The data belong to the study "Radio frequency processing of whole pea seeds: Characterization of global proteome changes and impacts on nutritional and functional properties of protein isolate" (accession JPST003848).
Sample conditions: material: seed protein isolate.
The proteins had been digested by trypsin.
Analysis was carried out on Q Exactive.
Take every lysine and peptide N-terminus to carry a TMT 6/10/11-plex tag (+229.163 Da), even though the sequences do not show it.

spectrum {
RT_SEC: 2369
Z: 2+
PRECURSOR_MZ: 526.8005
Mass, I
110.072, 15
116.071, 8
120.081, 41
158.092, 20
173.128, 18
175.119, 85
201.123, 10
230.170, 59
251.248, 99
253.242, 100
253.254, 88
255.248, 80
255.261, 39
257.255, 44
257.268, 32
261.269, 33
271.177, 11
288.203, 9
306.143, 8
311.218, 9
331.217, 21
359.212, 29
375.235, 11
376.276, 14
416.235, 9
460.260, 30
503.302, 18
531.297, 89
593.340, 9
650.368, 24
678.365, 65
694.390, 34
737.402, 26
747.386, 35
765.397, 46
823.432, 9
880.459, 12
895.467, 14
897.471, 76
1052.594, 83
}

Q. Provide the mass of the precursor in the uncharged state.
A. Computed: 1051.586 Da. Method: (m/z − 1.00728) × 2.

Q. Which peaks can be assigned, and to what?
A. 175.119 [y1 +R] | 288.203 [y2 +I] | 375.235 [y3 +S] | 593.340 [y5 +AF] | 694.390 [y6 +T] | 359.212 [b1 +E] | 460.260 [b2 +T] | 531.297 [b3 +A] | 678.365 [b4 +F] | 765.397 [b5 +S] | 158.092 [y1-NH3] | 271.177 [y2-NH3] | 747.386 [b5-H2O] | 331.217 [a1] | 503.302 [a3] | 650.368 [a4] | 737.402 [a5] | 1052.594 [p] | 306.143 [internal-AFS] | 120.081 [imm F] | 230.170 [intact tag]

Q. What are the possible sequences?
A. ETAFSIR 99%